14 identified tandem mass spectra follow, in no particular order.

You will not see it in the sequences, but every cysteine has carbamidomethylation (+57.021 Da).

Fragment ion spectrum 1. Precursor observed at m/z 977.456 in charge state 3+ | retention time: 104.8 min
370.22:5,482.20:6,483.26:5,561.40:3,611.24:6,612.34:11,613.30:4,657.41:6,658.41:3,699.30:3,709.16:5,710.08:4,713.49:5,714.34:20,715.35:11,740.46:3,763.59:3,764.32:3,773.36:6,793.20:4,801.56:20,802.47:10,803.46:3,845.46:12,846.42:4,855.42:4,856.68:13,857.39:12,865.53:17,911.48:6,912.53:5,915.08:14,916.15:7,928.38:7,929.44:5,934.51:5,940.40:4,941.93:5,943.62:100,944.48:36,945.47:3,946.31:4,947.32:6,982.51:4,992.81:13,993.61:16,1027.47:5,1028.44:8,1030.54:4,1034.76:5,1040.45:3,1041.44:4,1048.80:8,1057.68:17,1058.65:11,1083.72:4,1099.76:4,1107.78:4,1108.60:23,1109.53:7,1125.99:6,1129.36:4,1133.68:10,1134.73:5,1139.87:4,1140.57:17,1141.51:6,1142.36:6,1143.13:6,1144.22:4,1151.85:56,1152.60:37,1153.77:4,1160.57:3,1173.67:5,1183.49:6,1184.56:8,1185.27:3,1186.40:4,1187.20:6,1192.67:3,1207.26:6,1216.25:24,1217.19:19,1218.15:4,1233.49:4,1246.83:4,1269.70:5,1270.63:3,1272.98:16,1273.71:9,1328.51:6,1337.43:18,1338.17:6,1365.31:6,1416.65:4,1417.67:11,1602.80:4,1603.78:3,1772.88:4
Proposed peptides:
1. QEELESTEVGVQGGAFEGTHMGPFVER[Label:13C(6)15N(4)], 99%
PTMs: a heavy SILAC label on R27 | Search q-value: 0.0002 | Order not shown by the fragments: Q1-E2, S6-T7, G13-A15, P23-R27
Labelled peaks: 943.62 -> y18++ | 1151.85 -> y22++ | 1216.25 -> y23++ | 801.56 -> y15++ | 714.34 -> y6 | 1337.43 -> y25++ | 865.53 -> y16++ | 1057.68 -> y20++ | 1140.57 -> y10 | 1272.98 -> y24++ | 915.08 -> y17++ | 856.68 -> y16-H2O++ | 992.81 -> y19++ | 845.46 -> y7 | 715.35 -> y6 iso1 | 612.34 -> b5-NH3 | 1028.44 -> b9-NH3 | 1184.56 -> b11-NH3 | 928.38 -> b8-H2O | 1141.51 -> y10 iso1 | 482.20 -> b4-H2O | 657.41 -> y5 | 611.24 -> b5-H2O | 1027.47 -> b9-H2O | 1269.70 -> y11 | 846.42 -> y7 iso1 | 982.51 -> y8 | 1416.65 -> y12 | 946.31 -> b8 | 613.30 -> b5-NH3 iso1 | 1083.72 -> y9 | 1270.63 -> y11 iso1

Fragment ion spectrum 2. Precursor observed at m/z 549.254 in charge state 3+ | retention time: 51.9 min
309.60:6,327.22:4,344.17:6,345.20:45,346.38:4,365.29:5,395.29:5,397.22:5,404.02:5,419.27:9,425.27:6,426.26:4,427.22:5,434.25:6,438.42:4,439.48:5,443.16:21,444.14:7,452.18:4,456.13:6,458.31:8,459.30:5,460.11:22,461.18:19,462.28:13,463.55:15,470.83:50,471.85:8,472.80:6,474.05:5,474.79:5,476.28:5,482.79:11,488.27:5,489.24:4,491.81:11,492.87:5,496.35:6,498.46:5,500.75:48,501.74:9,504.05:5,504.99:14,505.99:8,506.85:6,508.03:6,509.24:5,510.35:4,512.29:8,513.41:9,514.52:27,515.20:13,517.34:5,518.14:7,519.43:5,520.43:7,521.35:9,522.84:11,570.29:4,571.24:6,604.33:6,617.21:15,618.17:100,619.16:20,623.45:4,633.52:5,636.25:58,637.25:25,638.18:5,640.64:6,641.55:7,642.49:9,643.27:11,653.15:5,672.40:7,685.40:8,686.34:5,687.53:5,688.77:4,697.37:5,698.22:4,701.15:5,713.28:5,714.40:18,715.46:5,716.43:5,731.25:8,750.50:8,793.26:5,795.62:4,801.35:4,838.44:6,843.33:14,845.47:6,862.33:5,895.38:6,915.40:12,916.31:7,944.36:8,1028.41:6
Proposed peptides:
1. VK[Label:13C(6)15N(2)]EFCENLSADCR[Label:13C(6)15N(4)], 99%
PTMs: a heavy SILAC label on K2 and a heavy SILAC label on R13 | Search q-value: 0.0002 | Order not shown by the fragments: V1-E3, S9-A10, C12-R13
Labelled peaks: 618.17 -> y5 | 345.20 -> y2 | 460.11 -> y3 | 443.16 -> y3-NH3 | 619.16 -> y5 iso1 | 515.20 -> b8++ | 915.40 -> b7 | 642.49 -> b11-H2O++ | 512.29 -> b4 | 444.14 -> y3-NH3 iso1 | 672.40 -> b5 | 916.31 -> b7 iso1 | 1028.41 -> b8 | 845.47 -> y7 | 365.29 -> b3 | 801.35 -> b6

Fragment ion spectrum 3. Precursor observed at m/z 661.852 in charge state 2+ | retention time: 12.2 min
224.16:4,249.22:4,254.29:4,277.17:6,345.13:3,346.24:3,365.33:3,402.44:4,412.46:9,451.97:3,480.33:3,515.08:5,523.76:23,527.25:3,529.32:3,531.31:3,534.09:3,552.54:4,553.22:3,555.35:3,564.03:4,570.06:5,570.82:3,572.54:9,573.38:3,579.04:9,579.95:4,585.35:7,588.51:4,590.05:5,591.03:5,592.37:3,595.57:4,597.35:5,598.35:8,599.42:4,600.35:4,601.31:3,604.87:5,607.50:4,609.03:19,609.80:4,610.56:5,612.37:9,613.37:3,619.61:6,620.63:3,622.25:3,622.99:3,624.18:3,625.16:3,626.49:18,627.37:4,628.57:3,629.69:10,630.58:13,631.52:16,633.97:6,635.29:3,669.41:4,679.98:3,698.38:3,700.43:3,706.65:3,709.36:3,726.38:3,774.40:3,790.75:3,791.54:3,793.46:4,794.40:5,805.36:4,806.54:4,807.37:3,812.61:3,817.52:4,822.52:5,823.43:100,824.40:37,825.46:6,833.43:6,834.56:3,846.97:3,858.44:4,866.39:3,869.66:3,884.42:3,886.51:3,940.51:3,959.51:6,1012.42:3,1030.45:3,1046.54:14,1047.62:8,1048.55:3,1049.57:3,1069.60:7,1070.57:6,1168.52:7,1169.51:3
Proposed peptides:
1. FESK[Label:13C(6)15N(2)]PQSQEVK[Label:13C(6)15N(2)], 99%
PTMs: a heavy SILAC label on K4 and a heavy SILAC label on K11 | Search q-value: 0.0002 | Order not shown by the fragments: F1-E2, S7-Q8
Labelled peaks: 823.43 -> y7 | 824.40 -> y7 iso1 | 523.76 -> y9++ | 1046.54 -> y9 | 412.46 -> y7++ | 598.35 -> y5 | 1047.62 -> y9 iso1 | 1168.52 -> b10 | 277.17 -> b2 | 959.51 -> y8 | 597.35 -> b5 | 794.40 -> b7-H2O | 254.29 -> y2 | 599.42 -> y5 iso1 | 1169.51 -> b10 iso1 | 940.51 -> b8 | 726.38 -> y6 | 709.36 -> y6-NH3

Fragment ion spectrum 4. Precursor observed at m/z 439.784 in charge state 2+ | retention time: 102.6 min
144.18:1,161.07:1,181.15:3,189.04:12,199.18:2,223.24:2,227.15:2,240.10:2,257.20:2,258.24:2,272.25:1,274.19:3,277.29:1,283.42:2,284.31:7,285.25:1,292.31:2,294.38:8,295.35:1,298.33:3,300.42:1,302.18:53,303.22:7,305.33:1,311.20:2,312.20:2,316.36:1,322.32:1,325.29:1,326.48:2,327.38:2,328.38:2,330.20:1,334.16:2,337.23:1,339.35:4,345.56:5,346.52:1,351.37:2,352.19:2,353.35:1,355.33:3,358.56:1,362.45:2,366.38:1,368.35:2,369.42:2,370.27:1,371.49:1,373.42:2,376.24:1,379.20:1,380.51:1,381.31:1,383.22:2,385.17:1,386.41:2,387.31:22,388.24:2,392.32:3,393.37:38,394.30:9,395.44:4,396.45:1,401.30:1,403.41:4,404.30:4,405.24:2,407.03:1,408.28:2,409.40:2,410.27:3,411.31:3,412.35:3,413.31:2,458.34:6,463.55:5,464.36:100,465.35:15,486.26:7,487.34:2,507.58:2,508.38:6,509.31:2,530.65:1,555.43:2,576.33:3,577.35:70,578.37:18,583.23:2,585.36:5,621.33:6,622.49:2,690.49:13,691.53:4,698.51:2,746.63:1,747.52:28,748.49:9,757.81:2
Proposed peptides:
1. MGLLAVLR[Label:13C(6)], 99%
PTMs: a heavy SILAC label on R8 | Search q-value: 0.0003 | Order not shown by the fragments: none
Labelled peaks: 464.36 -> y4 | 577.35 -> y5 | 302.18 -> b3 | 393.37 -> y3 | 747.52 -> y7 | 387.31 -> a4 | 578.37 -> y5 iso1 | 465.35 -> y4 iso1 | 690.49 -> y6 | 189.04 -> b2 | 748.49 -> y7 iso1 | 394.30 -> y3 iso1 | 294.38 -> y2 | 486.26 -> b5 | 585.36 -> b6 | 691.53 -> y6 iso1 | 181.15 -> y1 | 274.19 -> a3 | 698.51 -> b7 | 487.34 -> b5 iso1

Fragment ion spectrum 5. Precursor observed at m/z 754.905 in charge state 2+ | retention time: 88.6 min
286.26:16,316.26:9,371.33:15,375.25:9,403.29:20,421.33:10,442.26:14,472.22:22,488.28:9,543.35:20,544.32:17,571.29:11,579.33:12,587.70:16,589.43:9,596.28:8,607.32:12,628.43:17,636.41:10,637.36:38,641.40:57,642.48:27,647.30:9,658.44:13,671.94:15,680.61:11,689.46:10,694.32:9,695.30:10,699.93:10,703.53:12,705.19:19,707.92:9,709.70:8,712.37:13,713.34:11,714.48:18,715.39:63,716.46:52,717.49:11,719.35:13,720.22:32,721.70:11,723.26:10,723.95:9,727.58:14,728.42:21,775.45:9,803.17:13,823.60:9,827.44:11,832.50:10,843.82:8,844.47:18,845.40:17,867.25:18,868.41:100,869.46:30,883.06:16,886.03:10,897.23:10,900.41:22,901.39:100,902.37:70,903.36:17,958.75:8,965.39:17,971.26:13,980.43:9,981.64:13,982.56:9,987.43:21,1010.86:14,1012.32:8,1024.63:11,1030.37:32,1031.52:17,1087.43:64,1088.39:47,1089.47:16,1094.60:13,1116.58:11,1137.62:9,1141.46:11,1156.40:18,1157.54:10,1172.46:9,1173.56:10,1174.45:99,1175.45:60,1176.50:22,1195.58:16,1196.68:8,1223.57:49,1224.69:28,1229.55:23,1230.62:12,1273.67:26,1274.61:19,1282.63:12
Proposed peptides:
1. LR[Label:13C(6)15N(4)]LECADLLETR[Label:13C(6)15N(4)], 85%
PTMs: a heavy SILAC label on R2 and a heavy SILAC label on R12 | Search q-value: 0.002 | Order not shown by the fragments: L1-R2, A6-D7, T11-R12
Labelled peaks: 868.41 -> b7 | 641.40 -> y5 | 1223.57 -> b10 | 869.46 -> b7 iso1 | 1224.69 -> b10 iso1 | 642.48 -> y5 iso1 | 1229.55 -> y10 | 987.43 -> y8 | 286.26 -> y2 | 1094.60 -> b9 | 1230.62 -> y10 iso1 | 827.44 -> y7 | 1116.58 -> y9 | 375.25 -> b3-H2O

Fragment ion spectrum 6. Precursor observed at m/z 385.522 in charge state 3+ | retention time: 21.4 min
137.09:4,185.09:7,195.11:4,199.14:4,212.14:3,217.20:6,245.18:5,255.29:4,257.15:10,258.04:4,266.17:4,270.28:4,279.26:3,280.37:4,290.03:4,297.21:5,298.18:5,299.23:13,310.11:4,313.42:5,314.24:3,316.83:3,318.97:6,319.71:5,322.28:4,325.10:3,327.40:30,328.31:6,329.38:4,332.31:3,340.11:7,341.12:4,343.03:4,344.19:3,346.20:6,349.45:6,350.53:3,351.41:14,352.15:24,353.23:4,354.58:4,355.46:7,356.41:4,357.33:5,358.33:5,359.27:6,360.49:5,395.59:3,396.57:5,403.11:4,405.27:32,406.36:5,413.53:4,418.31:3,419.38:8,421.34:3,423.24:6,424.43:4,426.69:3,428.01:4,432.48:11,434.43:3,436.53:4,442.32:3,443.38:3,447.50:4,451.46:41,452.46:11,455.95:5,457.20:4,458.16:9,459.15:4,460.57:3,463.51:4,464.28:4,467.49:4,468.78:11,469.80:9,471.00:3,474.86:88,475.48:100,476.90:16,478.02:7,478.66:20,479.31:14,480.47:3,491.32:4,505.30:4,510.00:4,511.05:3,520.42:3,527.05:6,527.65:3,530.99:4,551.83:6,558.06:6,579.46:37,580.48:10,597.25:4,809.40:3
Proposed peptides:
1. TPFPDSSTHR[Label:13C(6)15N(4)], 99%
PTMs: a heavy SILAC label on R10 | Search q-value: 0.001 | Order not shown by the fragments: P4-D5
Labelled peaks: 405.27 -> y7++ | 352.15 -> y9+++ | 478.66 -> y8++ | 476.90 -> b9-H2O++ | 299.23 -> y5++ | 185.09 -> y1 | 346.20 -> b3 | 423.24 -> y3 | 322.28 -> y2 | 199.14 -> b2 | 597.25 -> y5 | 809.40 -> y7

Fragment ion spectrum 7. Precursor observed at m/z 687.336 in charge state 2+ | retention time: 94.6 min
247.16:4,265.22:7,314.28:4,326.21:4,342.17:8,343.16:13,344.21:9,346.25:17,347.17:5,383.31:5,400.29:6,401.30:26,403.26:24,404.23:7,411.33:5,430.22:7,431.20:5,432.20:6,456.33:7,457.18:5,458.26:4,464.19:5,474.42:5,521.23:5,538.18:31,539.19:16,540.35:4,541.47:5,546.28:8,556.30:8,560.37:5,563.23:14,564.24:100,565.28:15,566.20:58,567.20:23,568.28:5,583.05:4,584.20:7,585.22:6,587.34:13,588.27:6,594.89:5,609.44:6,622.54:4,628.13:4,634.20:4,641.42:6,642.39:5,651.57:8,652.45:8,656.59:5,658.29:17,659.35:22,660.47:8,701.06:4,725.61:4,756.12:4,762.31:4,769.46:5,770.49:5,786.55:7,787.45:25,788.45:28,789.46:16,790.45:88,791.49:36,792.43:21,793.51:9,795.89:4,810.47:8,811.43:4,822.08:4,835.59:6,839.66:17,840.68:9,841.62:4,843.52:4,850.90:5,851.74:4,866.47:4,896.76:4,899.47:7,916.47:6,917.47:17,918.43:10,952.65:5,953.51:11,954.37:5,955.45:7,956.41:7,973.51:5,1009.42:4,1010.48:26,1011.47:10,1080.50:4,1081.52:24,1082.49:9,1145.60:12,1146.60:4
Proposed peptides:
1. EYAGYLLYSER[Label:13C(6)15N(4)], 99%
PTMs: a heavy SILAC label on R11 | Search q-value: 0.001 | Order not shown by the fragments: E1-Y2, E10-R11
Labelled peaks: 564.24 -> y4 | 790.45 -> y6 | 566.20 -> b5-H2O | 791.49 -> y6 iso1 | 401.30 -> y3 | 1010.48 -> y8 | 1081.52 -> y9 | 403.26 -> b4-H2O | 567.20 -> b5-H2O iso1 | 659.35 -> y5-H2O | 346.25 -> b3-H2O | 565.28 -> y4 iso1 | 953.51 -> y7 | 1011.47 -> y8 iso1 | 1082.49 -> y9 iso1 | 810.47 -> b7 | 546.28 -> y4-H2O | 660.47 -> y5-H2O iso1 | 584.20 -> b5 | 404.23 -> b4-H2O iso1 | 955.45 -> b8-H2O | 973.51 -> b8 | 954.37 -> y7 iso1 | 811.43 -> b7 iso1 | 314.28 -> y2

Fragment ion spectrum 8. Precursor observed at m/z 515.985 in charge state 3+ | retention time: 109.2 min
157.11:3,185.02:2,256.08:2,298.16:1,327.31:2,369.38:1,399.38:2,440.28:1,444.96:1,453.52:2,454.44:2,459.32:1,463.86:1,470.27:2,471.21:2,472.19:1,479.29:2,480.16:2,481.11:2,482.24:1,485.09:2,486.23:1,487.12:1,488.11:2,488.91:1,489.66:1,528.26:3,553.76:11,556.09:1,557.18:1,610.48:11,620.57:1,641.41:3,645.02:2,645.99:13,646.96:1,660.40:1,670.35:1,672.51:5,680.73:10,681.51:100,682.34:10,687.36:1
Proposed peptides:
1. AIAALISEK[Label:13C(6)15N(2)]LETLR[Label:13C(6)15N(4)], 99%
PTMs: a heavy SILAC label on K9 and a heavy SILAC label on R14 | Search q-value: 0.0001 | Order not shown by the fragments: A1-A3, I6-K9, T12-R14
Labelled peaks: 681.51 -> y12++ or b13++ | 645.99 -> y11++ | 553.76 -> y9++ | 610.48 -> y10++ | 528.26 -> y4 | 157.11 -> a2 | 641.41 -> y5 | 327.31 -> b4 | 399.38 -> y3

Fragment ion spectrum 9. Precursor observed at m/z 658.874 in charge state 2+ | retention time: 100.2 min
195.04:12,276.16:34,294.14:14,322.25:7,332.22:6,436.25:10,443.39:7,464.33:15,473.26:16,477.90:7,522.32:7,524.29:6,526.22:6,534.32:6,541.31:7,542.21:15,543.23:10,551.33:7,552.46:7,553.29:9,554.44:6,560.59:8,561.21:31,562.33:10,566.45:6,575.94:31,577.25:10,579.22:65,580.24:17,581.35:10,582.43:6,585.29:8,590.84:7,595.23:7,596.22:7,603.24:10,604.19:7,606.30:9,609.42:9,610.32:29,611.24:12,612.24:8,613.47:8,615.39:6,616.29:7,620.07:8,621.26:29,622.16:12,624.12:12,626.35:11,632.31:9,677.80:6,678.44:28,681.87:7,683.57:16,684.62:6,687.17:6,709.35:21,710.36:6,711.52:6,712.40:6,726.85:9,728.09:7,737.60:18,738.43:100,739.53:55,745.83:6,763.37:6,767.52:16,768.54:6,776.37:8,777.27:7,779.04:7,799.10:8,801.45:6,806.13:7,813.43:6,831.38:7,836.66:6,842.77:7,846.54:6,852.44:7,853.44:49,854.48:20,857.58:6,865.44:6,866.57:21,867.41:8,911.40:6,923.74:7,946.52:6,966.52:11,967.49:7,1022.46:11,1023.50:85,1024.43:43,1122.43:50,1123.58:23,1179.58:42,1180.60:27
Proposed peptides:
1. HGVGLDVPPIFR[Label:13C(6)15N(4)], 99%
PTMs: a heavy SILAC label on R12 | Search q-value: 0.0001 | Order not shown by the fragments: V7-P8, P9-I10, F11-R12
Labelled peaks: 738.43 -> y6 | 1023.50 -> y9 | 579.22 -> b6 | 739.53 -> y6 iso1 | 1122.43 -> y10 | 853.44 -> y7 | 1024.43 -> y9 iso1 | 1179.58 -> y11 | 276.16 -> b3-H2O | 561.21 -> b6-H2O | 621.26 -> y5-H2O | 1180.60 -> y11 iso1 | 1123.58 -> y10 iso1 | 854.48 -> y7 iso1 | 580.24 -> b6 iso1 | 542.21 -> y4 | 464.33 -> b5 | 294.14 -> b3 | 195.04 -> b2 | 622.16 -> y5-H2O iso1 | 966.52 -> y8 | 562.33 -> b6-H2O iso1 | 436.25 -> a5 | 332.22 -> y2 | 524.29 -> y4-H2O

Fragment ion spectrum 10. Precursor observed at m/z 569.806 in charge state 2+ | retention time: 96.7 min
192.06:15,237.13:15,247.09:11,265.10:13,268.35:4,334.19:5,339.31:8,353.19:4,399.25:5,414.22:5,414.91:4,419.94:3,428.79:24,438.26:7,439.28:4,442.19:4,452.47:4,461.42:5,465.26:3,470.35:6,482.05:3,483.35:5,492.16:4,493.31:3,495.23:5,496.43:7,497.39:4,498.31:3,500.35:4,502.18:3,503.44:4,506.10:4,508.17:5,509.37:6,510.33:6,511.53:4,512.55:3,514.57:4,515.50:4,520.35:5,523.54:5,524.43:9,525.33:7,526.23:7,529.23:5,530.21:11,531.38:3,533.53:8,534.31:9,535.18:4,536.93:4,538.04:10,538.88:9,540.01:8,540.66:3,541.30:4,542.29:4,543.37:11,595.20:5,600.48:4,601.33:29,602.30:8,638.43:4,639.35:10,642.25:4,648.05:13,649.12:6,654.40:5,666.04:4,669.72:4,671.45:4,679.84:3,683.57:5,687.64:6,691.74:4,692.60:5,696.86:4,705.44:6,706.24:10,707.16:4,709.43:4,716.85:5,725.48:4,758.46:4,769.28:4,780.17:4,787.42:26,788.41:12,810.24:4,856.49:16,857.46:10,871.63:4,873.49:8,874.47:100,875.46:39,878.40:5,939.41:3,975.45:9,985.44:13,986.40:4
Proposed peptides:
1. YTSWYVALK[Label:13C(6)15N(2)], 99%
PTMs: a heavy SILAC label on K9 | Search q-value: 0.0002 | Order not shown by the fragments: V6-K9
Labelled peaks: 874.47 -> y7 | 875.46 -> y7 iso1 | 601.33 -> y5 | 787.42 -> y6 | 428.79 -> y7-H2O++ | 856.49 -> y7-H2O | 237.13 -> a2 | 265.10 -> b2 | 788.41 -> y6 iso1 | 247.09 -> b2-H2O | 538.04 -> b4 | 975.45 -> y8 | 602.30 -> y5 iso1 | 438.26 -> y4 | 334.19 -> b3-H2O

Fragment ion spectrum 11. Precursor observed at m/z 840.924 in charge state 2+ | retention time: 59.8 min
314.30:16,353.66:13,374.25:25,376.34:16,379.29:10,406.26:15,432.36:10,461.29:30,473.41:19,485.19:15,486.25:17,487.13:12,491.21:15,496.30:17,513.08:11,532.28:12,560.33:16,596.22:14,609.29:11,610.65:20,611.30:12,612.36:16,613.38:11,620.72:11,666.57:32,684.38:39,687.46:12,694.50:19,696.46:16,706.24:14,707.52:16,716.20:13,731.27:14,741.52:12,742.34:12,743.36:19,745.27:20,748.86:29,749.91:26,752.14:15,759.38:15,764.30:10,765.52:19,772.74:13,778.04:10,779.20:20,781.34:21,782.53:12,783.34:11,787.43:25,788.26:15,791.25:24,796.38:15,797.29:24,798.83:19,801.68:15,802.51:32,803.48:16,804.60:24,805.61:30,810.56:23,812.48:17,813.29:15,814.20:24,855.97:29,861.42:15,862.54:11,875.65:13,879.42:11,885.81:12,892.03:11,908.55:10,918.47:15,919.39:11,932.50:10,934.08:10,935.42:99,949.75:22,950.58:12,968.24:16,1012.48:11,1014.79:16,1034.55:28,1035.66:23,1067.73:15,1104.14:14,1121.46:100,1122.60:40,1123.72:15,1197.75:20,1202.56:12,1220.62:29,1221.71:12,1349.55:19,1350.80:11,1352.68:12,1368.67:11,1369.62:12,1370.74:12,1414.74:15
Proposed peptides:
1. SPFEVSVDK[Label:13C(6)15N(2)]AQGDASK[Label:13C(6)15N(2)], 99%
PTMs: a heavy SILAC label on K9 and a heavy SILAC label on K16 | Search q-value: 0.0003 | Order not shown by the fragments: S1-P2, F3-E4, A10-Q11, G12-D13, A14-K16
Labelled peaks: 1121.46 -> y11 | 935.42 -> y9 | 1122.60 -> y11 iso1 | 684.38 -> y7 | 666.57 -> y13-H2O++ | 461.29 -> b4 | 1220.62 -> y12 | 748.86 -> y14++ | 1034.55 -> y10 | 1035.66 -> y10 iso1 | 560.33 -> b5 | 485.19 -> y5 | 918.47 -> y9-NH3 | 861.42 -> b8 | 596.22 -> y6-NH3 | 1369.62 -> b13 iso1 | 1221.71 -> y12 iso1 | 532.28 -> a5 | 1368.67 -> b13 | 919.39 -> y9-NH3 iso1

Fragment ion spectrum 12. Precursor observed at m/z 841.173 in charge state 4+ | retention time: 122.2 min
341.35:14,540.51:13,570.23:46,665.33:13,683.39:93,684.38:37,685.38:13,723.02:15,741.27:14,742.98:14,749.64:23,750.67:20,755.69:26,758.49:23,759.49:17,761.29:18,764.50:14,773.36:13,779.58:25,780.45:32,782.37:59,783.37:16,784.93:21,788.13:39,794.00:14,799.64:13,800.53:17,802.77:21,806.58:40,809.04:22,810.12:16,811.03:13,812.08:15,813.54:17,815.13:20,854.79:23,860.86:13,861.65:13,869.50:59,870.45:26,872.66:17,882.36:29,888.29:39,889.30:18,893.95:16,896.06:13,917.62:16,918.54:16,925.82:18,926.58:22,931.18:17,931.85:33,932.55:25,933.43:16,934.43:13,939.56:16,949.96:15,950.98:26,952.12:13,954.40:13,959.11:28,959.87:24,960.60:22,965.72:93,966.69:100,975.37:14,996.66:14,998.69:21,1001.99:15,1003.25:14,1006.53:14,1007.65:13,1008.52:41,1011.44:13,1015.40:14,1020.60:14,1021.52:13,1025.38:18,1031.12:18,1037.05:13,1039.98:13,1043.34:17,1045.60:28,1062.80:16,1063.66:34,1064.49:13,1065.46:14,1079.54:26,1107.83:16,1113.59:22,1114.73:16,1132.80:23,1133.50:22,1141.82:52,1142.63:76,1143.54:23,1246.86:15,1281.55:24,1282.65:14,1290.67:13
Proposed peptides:
1. SEMTPEELQK[Label:13C(6)15N(2)]R[Label:13C(6)15N(4)]EEEEFNTGPLSVLTQSVK[Label:13C(6)15N(2)], 99%
PTMs: a heavy SILAC label on K10, a heavy SILAC label on R11 and a heavy SILAC label on K29 | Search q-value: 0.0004 | Order not shown by the fragments: S1-E15, F16-T18, P20-L21, T25-Q26, S27-K29
Labelled peaks: 683.39 -> y6 | 869.50 -> y8 | 782.37 -> y7 | 1141.82 -> b19++ | 570.23 -> y5 | 684.38 -> y6 iso1 | 870.45 -> y8 iso1 | 1079.54 -> y10 | 932.55 -> b15++ | 1113.59 -> b18++ | 783.37 -> y7 iso1 | 341.35 -> y3 | 1290.67 -> b22++

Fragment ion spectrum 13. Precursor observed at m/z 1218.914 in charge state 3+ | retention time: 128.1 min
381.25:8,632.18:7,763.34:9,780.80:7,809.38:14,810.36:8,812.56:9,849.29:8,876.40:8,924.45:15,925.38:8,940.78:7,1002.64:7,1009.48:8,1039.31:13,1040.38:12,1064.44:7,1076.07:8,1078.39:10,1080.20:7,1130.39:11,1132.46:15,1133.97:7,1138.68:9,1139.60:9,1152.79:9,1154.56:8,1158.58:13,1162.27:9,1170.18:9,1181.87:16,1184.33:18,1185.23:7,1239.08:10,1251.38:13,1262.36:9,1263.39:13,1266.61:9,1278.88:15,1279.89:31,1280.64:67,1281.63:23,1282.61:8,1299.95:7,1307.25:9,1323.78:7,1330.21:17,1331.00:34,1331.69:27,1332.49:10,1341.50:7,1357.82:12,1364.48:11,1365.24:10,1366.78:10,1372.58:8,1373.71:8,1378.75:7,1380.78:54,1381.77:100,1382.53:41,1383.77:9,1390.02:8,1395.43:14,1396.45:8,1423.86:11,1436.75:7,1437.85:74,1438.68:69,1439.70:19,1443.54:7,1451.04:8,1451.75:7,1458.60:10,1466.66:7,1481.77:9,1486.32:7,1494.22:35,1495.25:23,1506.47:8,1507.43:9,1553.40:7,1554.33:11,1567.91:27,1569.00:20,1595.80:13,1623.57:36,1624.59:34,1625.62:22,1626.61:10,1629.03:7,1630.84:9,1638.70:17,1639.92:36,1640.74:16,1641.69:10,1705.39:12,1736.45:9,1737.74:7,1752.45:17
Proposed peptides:
1. CSEGSFLLTTFPR[Label:13C(6)15N(4)]PVTVEPMDQLDDEEGLPEK[Label:13C(6)15N(2)], 99%
PTMs: a heavy SILAC label on R13 and a heavy SILAC label on K32 | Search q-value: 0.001 | Order not shown by the fragments: C1-E3, G4-S5, F11-R13, P14-V17, P19-M20, Q22-L23, E26-L29, P30-K32
Labelled peaks: 1437.85 -> y25++ | 1280.64 -> y11 | 1380.78 -> y24++ | 1639.92 -> y29++ | 1623.57 -> y14 | 1494.22 -> y26++ | 1331.00 -> y23++ | 1624.59 -> y14 iso1 | 1279.89 -> y22++ | 1567.91 -> y27++ | 1281.63 -> y11 iso1 | 1752.45 -> y15 | 924.45 -> y8 | 809.38 -> y7 | 1395.43 -> y12 | 1039.31 -> y9 | 1263.39 -> y11-NH3 | 1130.39 -> b20++ | 1423.86 -> b25++ | 1078.39 -> b10-H2O | 1507.43 -> b13 iso1 | 1506.47 -> b13 | 1396.45 -> y12 iso1 | 381.25 -> y3 | 810.36 -> y7 iso1 | 925.38 -> y8 iso1

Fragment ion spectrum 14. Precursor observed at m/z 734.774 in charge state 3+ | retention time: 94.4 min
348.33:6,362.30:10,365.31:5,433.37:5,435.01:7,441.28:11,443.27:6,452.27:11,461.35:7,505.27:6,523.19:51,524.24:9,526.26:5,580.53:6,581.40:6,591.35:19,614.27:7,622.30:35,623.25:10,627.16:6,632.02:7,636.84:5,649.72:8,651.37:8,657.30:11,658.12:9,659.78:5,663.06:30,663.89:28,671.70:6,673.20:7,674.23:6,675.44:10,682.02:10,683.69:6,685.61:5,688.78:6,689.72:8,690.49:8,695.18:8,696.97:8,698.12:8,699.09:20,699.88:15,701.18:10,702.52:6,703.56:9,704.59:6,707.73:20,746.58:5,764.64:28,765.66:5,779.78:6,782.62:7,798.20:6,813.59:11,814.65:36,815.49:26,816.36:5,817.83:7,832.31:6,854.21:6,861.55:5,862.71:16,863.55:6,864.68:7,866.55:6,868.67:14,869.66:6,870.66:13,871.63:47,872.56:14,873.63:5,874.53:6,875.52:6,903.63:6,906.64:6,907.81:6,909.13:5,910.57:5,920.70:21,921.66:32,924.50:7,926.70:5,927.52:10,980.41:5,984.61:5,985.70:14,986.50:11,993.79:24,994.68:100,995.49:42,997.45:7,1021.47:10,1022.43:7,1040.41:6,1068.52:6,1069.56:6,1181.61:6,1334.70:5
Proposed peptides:
1. TIFVLTK[Label:2H(4)]VDLAEK[Label:2H(4)]NVASPSR[Label:13C(6)], 99%
PTMs: a SILAC label on K7, a SILAC label on K13 and a heavy SILAC label on R20 | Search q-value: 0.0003 | Order not shown by the fragments: K7-V8, K13-N14, P18-R20
Labelled peaks: 994.68 -> y18++ | 523.19 -> y5 | 871.63 -> y16++ | 814.65 -> y15++ | 622.30 -> y6 | 764.64 -> y14++ | 591.35 -> y11++ | 862.71 -> y16-H2O++ | 868.67 -> y8 | 985.70 -> y18-H2O++ | 452.27 -> y4 | 657.30 -> b6-H2O | 701.18 -> y19+++ | 623.25 -> y6 iso1 | 675.44 -> b6 | 1021.47 -> b9 | 362.30 -> b3 | 524.24 -> y5 iso1 | 1022.43 -> b9 iso1 | 997.45 -> y9 | 461.35 -> b4 | 505.27 -> y5-H2O | 869.66 -> y8 iso1 | 1068.52 -> y10 | 1181.61 -> y11 | 906.64 -> b8 | 443.27 -> b4-H2O | 365.31 -> y3 | 1334.70 -> b12

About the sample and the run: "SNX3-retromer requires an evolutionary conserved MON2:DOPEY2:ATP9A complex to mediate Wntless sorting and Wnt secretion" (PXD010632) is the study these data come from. Sample origin: Homo sapiens. Protein digestion was performed with trypsin. MS2 spectra: CID, acquired on LTQ Orbitrap Velos. Fragment tolerance: 0.5 m/z.